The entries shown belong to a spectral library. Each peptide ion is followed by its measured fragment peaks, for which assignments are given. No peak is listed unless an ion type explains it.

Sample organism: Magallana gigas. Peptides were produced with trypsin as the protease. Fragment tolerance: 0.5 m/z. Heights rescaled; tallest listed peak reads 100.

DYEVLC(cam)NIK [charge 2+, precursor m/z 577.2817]
251.16 33 a2
279.16 30 b2
374.35 10 y3
408.22 47 b3
438.30 7 y7^2
479.35 7 a4
489.32 5 b4-H2O
507.24 49 b4
508.19 7 b4 iso1
534.27 66 y4
535.28 9 y4 iso1
568.12 20 precursor-H2O^2
620.33 36 b5
621.42 6 b5 iso1
647.40 100 y5
648.41 20 y5 iso1
746.47 65 y6
747.48 18 y6 iso1
780.44 9 b6
875.49 55 y7
876.50 14 y7 iso1
1007.42 17 b8
1008.47 6 b8 iso1
Certainty: 99%

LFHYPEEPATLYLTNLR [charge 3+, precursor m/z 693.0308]
402.29 24 y3
503.29 54 y4
507.28 25 b8^2
572.41 29 y10-H2O^2
593.48 39 b10^2
616.36 53 y5
640.98 69 b11-H2O^2
646.33 40 y11^2
731.53 75 b12^2
779.39 100 y6
780.38 31 y6 iso1
788.09 86 b13^2
829.50 26 b14-H2O^2
838.63 45 b14^2
916.40 23 b7
Certainty: 99%